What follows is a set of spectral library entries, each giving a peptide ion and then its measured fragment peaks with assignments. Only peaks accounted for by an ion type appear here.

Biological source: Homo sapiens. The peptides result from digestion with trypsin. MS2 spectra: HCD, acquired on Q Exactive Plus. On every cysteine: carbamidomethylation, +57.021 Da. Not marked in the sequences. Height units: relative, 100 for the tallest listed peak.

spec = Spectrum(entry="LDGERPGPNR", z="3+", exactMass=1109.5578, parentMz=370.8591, peaks={102.055: (5.0, "immonium E"), 112.087: (8.2, "immonium R-17"), 158.092: (4.7, "y1-17"), 159.076: (4.1, "GE-28 internal"), 175.119: (19.9, "y1"), 187.071: (5.6, "GE internal"), 201.123: (13.4, "a2"), 270.648: (6.4, "y5(2+)"), 340.185: (4.0, "y6-17(2+)"), 343.172: (10.5, "GER internal"), 348.698: (12.1, "y6(2+)"), 433.218: (6.1, "y8-17(2+)"), 441.730: (100.0, "y8(2+)"), 458.199: (6.5, "DGER internal"), 490.238: (8.9, "y9-18(2+)"), 490.734: (12.8, "y9-17(2+)"), 499.244: (60.6, "y9(2+)"), 523.263: (6.2, "y5-17"), 540.288: (45.7, "y5"), 679.363: (4.0, "y6-17")})
How sure: 0.99

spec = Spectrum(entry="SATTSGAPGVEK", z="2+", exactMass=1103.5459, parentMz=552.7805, peaks={102.055: (9.0, "immonium E"), 129.102: (22.8, "y1-18"), 130.086: (18.4, "y1-17"), 131.081: (41.4, "a2"), 147.113: (19.3, "y1"), 155.081: (7.6, "PG internal"), 157.097: (10.6, "GV internal"), 159.076: (43.0, "b2"), 175.107: (12.2, "TT-28 internal"), 185.092: (20.7, "TT-18 internal"), 203.102: (12.8, "TT internal"), 242.113: (14.5, "b3-18"), 254.149: (7.9, "PGV internal"), 258.144: (15.1, "y2-18"), 260.124: (12.5, "b3"), 276.155: (12.8, "y2"), 343.160: (10.2, "b4-18"), 383.192: (20.8, "PGVE internal"), 511.291: (8.0, "y5-18"), 529.297: (100.0, "y5"), 600.334: (11.0, "y6"), 657.356: (36.7, "y7"), 744.385: (61.3, "y8"), 845.437: (24.5, "y9"), 946.483: (11.1, "y10")})
How sure: 0.99

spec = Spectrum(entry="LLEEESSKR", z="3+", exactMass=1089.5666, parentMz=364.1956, peaks={102.055: (47.0, "immonium E"), 112.087: (12.5, "immonium R-17"), 158.092: (10.8, "y1-17"), 175.119: (86.5, "y1"), 199.180: (82.6, "a2"), 215.139: (66.7, "LE-28 internal"), 227.175: (14.0, "b2"), 231.097: (29.0, "EE-28 internal"), 239.142: (11.4, "y4(2+)"), 241.082: (40.5, "EE-18 internal"), 243.134: (30.9, "LE internal"), 259.092: (14.4, "EE internal"), 294.658: (36.4, "y5-18(2+)"), 303.214: (16.0, "y2"), 359.179: (36.6, "y6-18(2+)"), 390.245: (32.0, "y3"), 423.701: (91.6, "y7-18(2+)"), 432.705: (13.2, "y7(2+)"), 477.277: (95.3, "y4"), 489.246: (14.2, "y8(2+)"), 588.308: (16.8, "y5-18"), 589.298: (9.1, "y5-17"), 606.319: (86.1, "y5"), 717.353: (12.6, "y6-18"), 735.361: (100.0, "y6"), 864.404: (40.1, "y7")})
How sure: 0.99

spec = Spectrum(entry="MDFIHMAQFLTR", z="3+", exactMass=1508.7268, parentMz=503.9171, peaks={101.071: (9.9, "immonium Q"), 104.053: (100.0, "immonium M"), 110.072: (88.9, "immonium H"), 120.081: (51.9, "immonium F"), 175.119: (30.3, "y1"), 200.103: (6.1, "AQ internal"), 219.078: (10.5, "a2"), 235.107: (19.7, "DF-28 internal"), 247.074: (14.8, "b2"), 251.151: (12.5, "IH internal"), 259.140: (7.1, "y2-17"), 263.103: (16.1, "DF internal"), 269.105: (16.9, "HM internal"), 276.167: (12.6, "y2"), 389.251: (14.1, "y3"), 398.219: (12.1, "FIH internal"), 502.260: (33.3, "y8(2+)"), 513.245: (14.7, "DFIH internal"), 536.320: (27.1, "y4"), 644.285: (8.4, "b5"), 647.349: (8.7, "y5-17"), 664.378: (19.8, "y5"), 689.843: (5.7, "y11(2+)"), 735.414: (61.9, "y6"), 866.454: (82.0, "y7"), 1003.513: (35.4, "y8")})
How sure: 0.99